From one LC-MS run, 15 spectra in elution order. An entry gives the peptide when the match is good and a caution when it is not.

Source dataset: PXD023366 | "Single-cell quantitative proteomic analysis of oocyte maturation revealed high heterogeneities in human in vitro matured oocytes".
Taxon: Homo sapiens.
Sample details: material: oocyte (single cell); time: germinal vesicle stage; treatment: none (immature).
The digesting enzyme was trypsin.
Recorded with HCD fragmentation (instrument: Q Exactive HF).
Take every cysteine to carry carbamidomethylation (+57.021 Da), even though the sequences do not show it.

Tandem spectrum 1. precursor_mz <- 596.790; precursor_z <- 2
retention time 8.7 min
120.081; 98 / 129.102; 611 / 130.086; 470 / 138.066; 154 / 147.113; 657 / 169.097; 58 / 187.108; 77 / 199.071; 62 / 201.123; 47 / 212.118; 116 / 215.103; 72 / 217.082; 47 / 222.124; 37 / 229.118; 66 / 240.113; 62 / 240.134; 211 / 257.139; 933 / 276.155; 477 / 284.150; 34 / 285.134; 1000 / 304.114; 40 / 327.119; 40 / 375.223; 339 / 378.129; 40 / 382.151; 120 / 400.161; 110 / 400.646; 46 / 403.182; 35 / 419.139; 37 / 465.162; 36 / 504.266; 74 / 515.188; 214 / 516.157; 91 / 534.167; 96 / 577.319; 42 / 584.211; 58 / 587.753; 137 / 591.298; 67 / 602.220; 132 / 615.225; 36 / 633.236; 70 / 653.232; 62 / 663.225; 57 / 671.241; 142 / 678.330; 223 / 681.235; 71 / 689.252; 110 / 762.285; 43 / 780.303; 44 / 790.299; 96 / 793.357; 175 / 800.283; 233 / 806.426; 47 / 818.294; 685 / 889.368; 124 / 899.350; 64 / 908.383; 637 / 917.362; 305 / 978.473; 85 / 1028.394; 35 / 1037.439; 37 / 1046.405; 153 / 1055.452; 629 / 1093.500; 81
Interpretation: VDGDTQTTVEK
Probability: 99%
PTMs: none; Backbone bonds with an ion: 7 of 10; Precursor neutral mass: 1191.565 Da
Ions assigned: {"147.113": "y1", "276.155": "y2", "375.223": "y3", "577.319": "y5", "806.426": "y7", "978.473": "y9", "1093.500": "y10", "215.103": "b2", "129.102": "y1-H2O", "130.086": "y1-NH3", "187.108": "a2"}
Probably co-isolated: HFDDSSEVEK/2 at m/z 596.76, with b2 285.134, b3 400.161, y4 504.266, b4 515.188, y5 591.298, b5 602.220, y6 678.330, b6 689.252, y7 793.357, b7 818.294, y8 908.383, b8 917.362, b9 1046.405, y9 1055.452

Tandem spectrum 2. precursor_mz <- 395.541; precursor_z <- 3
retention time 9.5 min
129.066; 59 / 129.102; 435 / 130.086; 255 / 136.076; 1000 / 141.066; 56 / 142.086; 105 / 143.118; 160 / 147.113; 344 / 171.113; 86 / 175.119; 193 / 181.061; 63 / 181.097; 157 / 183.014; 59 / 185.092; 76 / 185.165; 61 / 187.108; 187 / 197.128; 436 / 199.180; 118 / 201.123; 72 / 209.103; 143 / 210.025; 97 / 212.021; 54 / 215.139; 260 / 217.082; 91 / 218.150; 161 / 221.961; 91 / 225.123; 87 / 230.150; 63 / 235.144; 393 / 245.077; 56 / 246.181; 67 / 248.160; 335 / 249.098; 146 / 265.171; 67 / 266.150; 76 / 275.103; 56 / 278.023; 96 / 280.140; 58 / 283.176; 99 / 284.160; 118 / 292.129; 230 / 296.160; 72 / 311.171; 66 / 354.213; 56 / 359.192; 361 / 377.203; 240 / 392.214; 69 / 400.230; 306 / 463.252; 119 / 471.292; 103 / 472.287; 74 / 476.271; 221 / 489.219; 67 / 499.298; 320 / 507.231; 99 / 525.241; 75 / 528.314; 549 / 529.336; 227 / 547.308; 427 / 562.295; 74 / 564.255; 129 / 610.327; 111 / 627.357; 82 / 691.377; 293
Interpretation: AHAGSTMPSVVK
Probability: 90%
PTMs: none; Backbone bonds with an ion: 6 of 11; Precursor neutral mass: 1183.601 Da
Ions assigned: {"147.113": "y1", "246.181": "y2", "529.336": "y5", "265.171": "y5^2+", "209.103": "b2", "280.140": "b3", "525.241": "b6", "129.102": "y1-H2O", "130.086": "y1-NH3", "507.231": "b6-H2O"}

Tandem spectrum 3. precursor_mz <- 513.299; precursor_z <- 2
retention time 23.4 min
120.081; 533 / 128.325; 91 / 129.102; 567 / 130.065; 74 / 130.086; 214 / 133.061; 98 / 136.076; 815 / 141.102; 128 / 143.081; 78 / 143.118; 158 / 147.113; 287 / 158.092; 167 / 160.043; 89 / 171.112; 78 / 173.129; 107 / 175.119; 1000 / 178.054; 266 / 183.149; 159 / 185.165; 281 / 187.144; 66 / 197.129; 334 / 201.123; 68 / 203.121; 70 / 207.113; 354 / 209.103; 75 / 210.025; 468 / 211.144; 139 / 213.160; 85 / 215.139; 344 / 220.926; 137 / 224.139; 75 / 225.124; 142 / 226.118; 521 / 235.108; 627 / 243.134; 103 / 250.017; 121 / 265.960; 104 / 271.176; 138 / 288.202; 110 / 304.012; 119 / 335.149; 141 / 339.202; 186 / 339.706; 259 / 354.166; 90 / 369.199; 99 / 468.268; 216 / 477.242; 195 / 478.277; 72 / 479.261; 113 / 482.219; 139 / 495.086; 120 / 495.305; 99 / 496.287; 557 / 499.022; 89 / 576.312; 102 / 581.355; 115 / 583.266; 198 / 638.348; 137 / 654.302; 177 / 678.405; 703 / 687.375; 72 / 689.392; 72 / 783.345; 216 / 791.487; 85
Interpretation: YALPLVGHR
Probability: 99%
PTMs: none; Backbone bonds with an ion: 6 of 8; Precursor neutral mass: 1024.583 Da
Ions assigned: {"175.119": "y1", "369.199": "y3", "468.268": "y4", "581.355": "y5", "678.405": "y6", "339.706": "y6^2+", "791.487": "y7", "235.108": "b2", "158.092": "y1-NH3", "207.113": "a2", "136.076": "imm Y"}

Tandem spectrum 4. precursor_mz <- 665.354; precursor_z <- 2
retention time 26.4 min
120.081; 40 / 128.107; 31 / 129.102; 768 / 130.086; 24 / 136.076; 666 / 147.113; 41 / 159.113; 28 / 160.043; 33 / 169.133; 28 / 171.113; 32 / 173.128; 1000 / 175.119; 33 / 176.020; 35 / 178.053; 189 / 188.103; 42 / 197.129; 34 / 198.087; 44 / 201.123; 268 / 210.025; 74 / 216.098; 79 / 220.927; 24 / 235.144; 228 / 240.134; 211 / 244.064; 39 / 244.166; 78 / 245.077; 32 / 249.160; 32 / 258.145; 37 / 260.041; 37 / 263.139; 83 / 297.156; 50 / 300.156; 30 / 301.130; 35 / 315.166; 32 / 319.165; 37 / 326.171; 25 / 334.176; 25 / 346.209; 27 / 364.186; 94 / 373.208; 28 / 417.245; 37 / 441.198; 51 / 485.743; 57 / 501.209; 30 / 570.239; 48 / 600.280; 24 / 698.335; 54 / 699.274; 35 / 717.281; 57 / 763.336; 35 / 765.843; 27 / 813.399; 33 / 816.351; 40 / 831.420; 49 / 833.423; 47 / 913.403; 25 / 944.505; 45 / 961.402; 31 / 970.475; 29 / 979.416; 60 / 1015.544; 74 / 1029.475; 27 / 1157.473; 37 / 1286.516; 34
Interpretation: NTVALDADIAAQK
Probability: 90%
PTMs: none; Backbone bonds with an ion: 7 of 12; Precursor neutral mass: 1328.693 Da
Ions assigned: {"147.113": "y1", "346.209": "y3", "417.245": "y4", "831.420": "y8", "944.505": "y9", "1015.544": "y10", "216.098": "b2", "315.166": "b3", "129.102": "y1-H2O", "130.086": "y1-NH3", "258.145": "y2-NH3", "198.087": "b2-H2O", "297.156": "b3-H2O", "188.103": "a2"}
Probably co-isolated: SLYVAEYHSEPVEDEKP/3 at m/z 664.65, with b2 201.123, y2 244.166, b3 364.186, y3 373.208, y7 813.399, y9 1029.475

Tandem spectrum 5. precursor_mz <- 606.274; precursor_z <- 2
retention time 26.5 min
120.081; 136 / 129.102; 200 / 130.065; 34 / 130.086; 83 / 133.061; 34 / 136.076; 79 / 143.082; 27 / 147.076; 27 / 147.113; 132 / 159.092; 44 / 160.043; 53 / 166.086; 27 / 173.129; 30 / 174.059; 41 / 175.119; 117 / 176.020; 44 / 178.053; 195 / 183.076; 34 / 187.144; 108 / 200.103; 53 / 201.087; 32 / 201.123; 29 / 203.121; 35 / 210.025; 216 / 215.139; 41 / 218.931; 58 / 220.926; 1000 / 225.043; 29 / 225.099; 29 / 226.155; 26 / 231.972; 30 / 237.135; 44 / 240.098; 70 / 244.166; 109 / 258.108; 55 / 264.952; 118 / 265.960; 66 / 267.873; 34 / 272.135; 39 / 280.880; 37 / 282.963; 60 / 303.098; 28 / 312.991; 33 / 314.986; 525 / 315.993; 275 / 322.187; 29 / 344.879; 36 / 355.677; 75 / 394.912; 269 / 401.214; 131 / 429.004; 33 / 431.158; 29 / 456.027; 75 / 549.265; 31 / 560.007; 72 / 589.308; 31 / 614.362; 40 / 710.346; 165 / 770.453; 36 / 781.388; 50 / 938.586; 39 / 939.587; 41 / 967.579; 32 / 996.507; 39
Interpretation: [Acetyl]-MEQAPPDPER
Probability: 90%
PTMs: acetylation on the N-terminus; Backbone bonds with an ion: 6 of 9; Precursor neutral mass: 1210.533 Da
Ions assigned: {"175.119": "y1", "401.214": "y3", "710.346": "y6", "355.677": "y6^2+", "781.388": "y7", "174.059": "b1", "303.098": "b2", "431.158": "b3"}

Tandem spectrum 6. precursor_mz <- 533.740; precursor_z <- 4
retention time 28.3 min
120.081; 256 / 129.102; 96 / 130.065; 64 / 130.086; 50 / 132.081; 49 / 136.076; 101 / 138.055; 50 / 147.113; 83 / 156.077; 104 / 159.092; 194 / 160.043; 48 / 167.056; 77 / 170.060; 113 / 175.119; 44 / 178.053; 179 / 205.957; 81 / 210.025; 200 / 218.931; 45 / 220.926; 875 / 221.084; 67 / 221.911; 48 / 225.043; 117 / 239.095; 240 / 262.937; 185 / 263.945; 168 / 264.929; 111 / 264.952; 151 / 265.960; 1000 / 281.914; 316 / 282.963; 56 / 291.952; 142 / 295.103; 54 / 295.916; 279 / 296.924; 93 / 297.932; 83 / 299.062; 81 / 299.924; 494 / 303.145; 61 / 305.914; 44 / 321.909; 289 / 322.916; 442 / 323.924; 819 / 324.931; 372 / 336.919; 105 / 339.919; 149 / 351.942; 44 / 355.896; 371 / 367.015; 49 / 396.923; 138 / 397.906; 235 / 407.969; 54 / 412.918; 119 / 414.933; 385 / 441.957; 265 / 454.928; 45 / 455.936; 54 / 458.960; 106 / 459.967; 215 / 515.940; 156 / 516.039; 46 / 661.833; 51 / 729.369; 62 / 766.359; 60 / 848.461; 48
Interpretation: WDCSNFTNQHLGTHTWK
Probability: 60%
Precursor neutral mass: 2130.931 Da
Ions assigned: {"147.113": "y1", "729.369": "y6", "661.833": "y11^2+", "129.102": "y1-H2O", "130.086": "y1-NH3", "120.081": "imm F", "159.092": "imm W"}

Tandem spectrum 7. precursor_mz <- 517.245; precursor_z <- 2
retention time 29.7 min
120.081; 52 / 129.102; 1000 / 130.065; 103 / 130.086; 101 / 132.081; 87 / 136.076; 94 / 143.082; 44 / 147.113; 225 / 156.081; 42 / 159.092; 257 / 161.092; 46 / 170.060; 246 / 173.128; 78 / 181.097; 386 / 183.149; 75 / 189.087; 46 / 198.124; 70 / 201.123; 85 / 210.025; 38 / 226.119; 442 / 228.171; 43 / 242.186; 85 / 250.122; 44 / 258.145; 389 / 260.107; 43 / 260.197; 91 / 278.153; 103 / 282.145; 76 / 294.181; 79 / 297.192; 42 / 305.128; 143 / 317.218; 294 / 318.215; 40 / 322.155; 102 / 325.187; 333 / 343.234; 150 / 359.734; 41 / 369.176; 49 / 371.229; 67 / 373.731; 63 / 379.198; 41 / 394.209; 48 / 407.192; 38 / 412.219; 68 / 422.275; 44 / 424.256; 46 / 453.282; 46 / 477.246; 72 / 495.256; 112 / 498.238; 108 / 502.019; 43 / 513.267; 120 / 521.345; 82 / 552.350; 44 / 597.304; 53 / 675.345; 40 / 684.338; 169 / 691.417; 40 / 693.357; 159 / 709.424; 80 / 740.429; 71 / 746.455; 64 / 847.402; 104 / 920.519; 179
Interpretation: WYSVGYMK
Probability: 99%
PTMs: none; Backbone bonds with an ion: 6 of 7; Precursor neutral mass: 1032.475 Da
Ions assigned: {"147.113": "y1", "278.153": "y2", "498.238": "y4", "597.304": "y5", "684.338": "y6", "847.402": "y7", "129.102": "y1-H2O", "130.086": "y1-NH3", "322.155": "a2", "136.076": "imm Y", "159.092": "imm W"}

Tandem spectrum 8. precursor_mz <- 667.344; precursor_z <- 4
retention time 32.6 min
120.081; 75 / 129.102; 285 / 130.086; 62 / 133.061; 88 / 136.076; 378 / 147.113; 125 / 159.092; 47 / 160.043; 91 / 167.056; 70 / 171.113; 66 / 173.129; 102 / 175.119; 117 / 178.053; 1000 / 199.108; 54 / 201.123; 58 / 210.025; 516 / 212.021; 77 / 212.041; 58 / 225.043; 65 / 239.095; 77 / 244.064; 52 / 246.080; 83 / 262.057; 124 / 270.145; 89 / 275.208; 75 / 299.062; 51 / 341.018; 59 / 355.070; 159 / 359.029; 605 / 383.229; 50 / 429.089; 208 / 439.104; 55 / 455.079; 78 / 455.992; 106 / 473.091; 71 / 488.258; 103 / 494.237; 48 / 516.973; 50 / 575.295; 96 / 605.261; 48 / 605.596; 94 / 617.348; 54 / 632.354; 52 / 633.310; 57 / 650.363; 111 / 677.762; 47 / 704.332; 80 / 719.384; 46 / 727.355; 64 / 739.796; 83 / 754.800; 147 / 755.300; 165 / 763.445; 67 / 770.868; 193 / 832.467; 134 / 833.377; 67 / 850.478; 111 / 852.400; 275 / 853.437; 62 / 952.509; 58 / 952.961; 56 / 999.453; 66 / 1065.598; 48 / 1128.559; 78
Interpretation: LLHQTGLSLYSTSHGFYEEEVKK
Probability: 99%
PTMs: none; Backbone bonds with an ion: 10 of 22; Precursor neutral mass: 2665.347 Da
Ions assigned: {"147.113": "y1", "275.208": "y2", "1128.559": "y9", "633.310": "y10^2+", "727.355": "y12^2+", "770.868": "y13^2+", "852.400": "y14^2+", "650.363": "b6", "763.445": "b7", "850.478": "b8", "129.102": "y1-H2O", "130.086": "y1-NH3", "832.467": "b8-H2O", "120.081": "imm F", "136.076": "imm Y"}

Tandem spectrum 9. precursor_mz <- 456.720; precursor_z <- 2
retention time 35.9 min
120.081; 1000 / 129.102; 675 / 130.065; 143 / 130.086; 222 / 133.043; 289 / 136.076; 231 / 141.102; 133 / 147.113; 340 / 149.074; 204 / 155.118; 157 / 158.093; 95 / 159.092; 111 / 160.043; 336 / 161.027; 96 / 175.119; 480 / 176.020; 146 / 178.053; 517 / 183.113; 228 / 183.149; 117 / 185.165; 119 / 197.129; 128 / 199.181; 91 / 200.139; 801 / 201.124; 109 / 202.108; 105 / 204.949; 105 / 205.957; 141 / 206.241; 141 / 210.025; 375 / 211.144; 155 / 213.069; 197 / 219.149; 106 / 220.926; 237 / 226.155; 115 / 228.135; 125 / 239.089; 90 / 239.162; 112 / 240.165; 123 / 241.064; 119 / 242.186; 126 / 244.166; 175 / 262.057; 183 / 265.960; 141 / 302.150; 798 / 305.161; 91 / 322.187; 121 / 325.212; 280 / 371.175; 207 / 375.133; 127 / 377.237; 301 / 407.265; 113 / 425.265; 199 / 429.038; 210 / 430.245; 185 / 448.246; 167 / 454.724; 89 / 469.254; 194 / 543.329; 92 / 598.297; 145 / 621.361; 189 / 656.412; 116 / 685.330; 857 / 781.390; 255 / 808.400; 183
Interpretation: MCVDFLK
Probability: 90%
PTMs: only the fixed ones; Backbone bonds with an ion: 4 of 6; Precursor neutral mass: 911.425 Da
Ions assigned: {"147.113": "y1", "407.265": "y3", "621.361": "y5", "781.390": "y6", "129.102": "y1-H2O", "130.086": "y1-NH3", "242.186": "y2-H2O", "120.081": "imm F", "133.043": "imm C(cam)"}

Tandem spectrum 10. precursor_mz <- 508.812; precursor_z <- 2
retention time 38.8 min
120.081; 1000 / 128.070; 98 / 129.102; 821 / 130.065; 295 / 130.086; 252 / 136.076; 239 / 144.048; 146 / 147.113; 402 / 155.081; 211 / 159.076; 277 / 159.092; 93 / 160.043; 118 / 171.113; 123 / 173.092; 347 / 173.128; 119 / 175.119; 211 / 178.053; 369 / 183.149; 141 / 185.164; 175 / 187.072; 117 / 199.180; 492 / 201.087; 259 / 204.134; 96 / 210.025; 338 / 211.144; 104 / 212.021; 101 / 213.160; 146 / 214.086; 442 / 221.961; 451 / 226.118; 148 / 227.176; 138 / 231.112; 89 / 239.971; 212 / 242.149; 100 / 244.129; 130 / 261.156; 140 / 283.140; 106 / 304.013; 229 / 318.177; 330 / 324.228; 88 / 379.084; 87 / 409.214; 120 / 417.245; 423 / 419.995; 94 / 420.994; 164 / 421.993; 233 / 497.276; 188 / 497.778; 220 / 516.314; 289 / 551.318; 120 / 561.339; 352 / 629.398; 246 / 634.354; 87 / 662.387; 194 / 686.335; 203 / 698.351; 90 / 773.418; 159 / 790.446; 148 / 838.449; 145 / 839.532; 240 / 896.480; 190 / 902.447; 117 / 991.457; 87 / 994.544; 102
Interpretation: LLQTPGFLK
Probability: 99%
PTMs: none; Backbone bonds with an ion: 4 of 8; Precursor neutral mass: 1015.609 Da
Ions assigned: {"147.113": "y1", "561.339": "y5", "662.387": "y6", "790.446": "y7", "227.176": "b2", "129.102": "y1-H2O", "130.086": "y1-NH3", "773.418": "y7-NH3", "199.180": "a2", "120.081": "imm F"}
Probably co-isolated: AEEDKIPLLVVGNK/3 at m/z 508.96, with b2 201.087, y2 261.156, y3 318.177, y4 417.245, y5 516.314, y6 629.398, b6 686.335, y8 839.532

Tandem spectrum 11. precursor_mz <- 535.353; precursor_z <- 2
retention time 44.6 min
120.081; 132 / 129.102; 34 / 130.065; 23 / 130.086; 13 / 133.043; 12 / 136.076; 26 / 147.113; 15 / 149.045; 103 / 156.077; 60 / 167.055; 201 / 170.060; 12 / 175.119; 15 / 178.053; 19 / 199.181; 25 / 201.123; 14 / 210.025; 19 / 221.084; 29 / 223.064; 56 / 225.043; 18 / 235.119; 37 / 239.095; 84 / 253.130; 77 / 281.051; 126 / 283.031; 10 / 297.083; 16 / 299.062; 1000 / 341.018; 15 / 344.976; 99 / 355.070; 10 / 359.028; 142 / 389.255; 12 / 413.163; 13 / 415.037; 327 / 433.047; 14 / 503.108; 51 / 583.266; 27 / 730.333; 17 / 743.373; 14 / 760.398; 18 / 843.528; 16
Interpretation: IINGIIISVK
Probability: 60%
Precursor neutral mass: 1068.691 Da
Ions assigned: {"147.113": "y1", "843.528": "y8", "129.102": "y1-H2O", "130.086": "y1-NH3", "199.181": "a2"}

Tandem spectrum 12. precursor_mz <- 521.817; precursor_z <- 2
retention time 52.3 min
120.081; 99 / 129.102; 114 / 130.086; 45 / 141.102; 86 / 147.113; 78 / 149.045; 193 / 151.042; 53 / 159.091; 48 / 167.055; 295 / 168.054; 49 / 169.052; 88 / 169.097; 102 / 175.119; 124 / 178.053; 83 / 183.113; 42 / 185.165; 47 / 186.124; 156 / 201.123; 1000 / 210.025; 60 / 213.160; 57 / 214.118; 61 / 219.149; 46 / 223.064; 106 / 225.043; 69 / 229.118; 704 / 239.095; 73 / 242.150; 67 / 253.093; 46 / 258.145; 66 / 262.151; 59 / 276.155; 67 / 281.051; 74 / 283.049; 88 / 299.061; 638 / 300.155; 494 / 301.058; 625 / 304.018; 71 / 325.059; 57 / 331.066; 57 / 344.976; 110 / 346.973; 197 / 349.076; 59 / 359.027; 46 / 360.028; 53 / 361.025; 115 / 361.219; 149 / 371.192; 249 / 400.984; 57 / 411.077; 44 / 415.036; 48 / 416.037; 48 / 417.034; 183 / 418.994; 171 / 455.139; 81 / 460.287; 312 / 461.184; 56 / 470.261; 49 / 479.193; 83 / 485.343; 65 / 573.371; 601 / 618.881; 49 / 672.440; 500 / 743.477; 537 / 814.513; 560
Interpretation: DLAAVLVVSR
Probability: 99%
PTMs: none; Backbone bonds with an ion: 8 of 9; Precursor neutral mass: 1041.619 Da
Ions assigned: {"175.119": "y1", "262.151": "y2", "361.219": "y3", "460.287": "y4", "573.371": "y5", "672.440": "y6", "743.477": "y7", "814.513": "y8", "229.118": "b2", "300.155": "b3", "371.192": "b4", "470.261": "b5", "201.123": "a2", "185.165": "int. VL-CO", "213.160": "int. VL", "242.150": "int. AAV"}

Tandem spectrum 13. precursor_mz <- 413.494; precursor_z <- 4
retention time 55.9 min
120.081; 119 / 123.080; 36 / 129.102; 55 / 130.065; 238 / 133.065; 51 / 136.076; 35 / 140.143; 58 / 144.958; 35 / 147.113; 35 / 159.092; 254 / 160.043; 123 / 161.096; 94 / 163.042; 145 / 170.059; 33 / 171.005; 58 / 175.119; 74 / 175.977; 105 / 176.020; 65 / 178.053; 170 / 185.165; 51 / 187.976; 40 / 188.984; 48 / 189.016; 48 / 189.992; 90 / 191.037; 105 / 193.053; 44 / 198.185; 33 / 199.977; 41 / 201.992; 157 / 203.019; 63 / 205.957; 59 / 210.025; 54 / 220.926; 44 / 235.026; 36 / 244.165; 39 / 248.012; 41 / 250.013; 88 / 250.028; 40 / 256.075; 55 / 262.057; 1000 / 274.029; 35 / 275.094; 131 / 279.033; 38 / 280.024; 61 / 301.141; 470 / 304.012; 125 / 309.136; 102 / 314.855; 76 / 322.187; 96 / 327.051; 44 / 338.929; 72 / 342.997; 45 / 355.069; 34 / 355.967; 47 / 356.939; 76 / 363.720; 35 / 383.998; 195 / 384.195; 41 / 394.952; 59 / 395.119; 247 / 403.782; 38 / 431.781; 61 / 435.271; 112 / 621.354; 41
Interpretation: KKIYPTIWWLFR
Probability: 90%
PTMs: none; Backbone bonds with an ion: 5 of 11; Precursor neutral mass: 1649.947 Da
Ions assigned: {"175.119": "y1", "322.187": "y2", "435.271": "y3", "621.354": "y4", "129.102": "b2^2+", "120.081": "imm F", "136.076": "imm Y", "159.092": "imm W"}

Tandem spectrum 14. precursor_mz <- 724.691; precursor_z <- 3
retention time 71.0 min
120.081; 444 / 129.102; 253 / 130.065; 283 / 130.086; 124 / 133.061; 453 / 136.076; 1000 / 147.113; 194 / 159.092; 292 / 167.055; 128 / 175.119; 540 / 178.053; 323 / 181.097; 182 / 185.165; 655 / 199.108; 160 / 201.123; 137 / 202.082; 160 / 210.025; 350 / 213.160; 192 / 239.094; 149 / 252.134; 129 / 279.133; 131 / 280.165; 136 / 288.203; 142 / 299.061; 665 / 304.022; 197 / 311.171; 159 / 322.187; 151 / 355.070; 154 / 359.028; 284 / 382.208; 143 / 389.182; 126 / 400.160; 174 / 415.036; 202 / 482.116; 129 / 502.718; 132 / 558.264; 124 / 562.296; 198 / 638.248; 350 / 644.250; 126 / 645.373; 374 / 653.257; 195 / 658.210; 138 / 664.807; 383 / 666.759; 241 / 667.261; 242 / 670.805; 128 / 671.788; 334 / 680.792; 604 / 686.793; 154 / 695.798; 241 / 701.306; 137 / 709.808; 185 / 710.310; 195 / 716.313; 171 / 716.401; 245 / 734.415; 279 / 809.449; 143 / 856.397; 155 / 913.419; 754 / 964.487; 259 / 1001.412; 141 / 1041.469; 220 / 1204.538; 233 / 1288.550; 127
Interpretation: SNGWILPTVYQGMYNATTR
Probability: 90%
PTMs: none; Backbone bonds with an ion: 8 of 18; Precursor neutral mass: 2171.051 Da
Ions assigned: {"175.119": "y1", "562.296": "y5", "856.397": "y7", "913.419": "y8", "1041.469": "y9", "1204.538": "y10", "202.082": "b2", "558.264": "b5", "136.076": "imm Y", "159.092": "imm W"}

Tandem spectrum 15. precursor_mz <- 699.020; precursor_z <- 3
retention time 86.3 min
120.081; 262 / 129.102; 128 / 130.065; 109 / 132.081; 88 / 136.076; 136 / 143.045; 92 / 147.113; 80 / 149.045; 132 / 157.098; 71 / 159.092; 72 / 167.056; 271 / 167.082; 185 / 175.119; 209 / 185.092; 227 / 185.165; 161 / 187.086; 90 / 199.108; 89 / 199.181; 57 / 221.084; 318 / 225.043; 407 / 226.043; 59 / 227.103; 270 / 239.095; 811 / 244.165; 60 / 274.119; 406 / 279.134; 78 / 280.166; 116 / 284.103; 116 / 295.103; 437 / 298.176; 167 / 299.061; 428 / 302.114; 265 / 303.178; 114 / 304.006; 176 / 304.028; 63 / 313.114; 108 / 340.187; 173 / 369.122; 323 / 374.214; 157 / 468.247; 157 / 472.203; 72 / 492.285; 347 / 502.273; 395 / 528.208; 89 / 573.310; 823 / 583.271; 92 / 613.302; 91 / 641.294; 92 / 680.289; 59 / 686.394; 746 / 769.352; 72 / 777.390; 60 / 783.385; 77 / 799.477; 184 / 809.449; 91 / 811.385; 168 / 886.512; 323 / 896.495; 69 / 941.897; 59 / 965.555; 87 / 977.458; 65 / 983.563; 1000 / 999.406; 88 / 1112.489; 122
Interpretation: DWPELQDDIPSILAQAQR
Probability: 99%
PTMs: none; Backbone bonds with an ion: 14 of 17; Precursor neutral mass: 2094.038 Da
Ions assigned: {"175.119": "y1", "303.178": "y2", "374.214": "y3", "502.273": "y4", "573.310": "y5", "686.394": "y6", "799.477": "y7", "886.512": "y8", "983.563": "y9", "492.285": "y9^2+", "302.114": "b2", "528.208": "b4", "641.294": "b5", "769.352": "b6", "999.406": "b8", "1112.489": "b9", "965.555": "y9-H2O", "284.103": "b2-H2O", "274.119": "a2", "613.302": "a5", "157.098": "int. PS-CO", "167.082": "int. PS-H2O", "185.092": "int. PS", "199.108": "int. PE-CO", "227.103": "int. PE", "280.166": "int. IPS-H2O", "298.176": "int. IPS", "340.187": "int. PEL", "468.247": "int. PELQ", "472.203": "int. LQDD", "583.271": "int. PELQD", "159.092": "imm W"}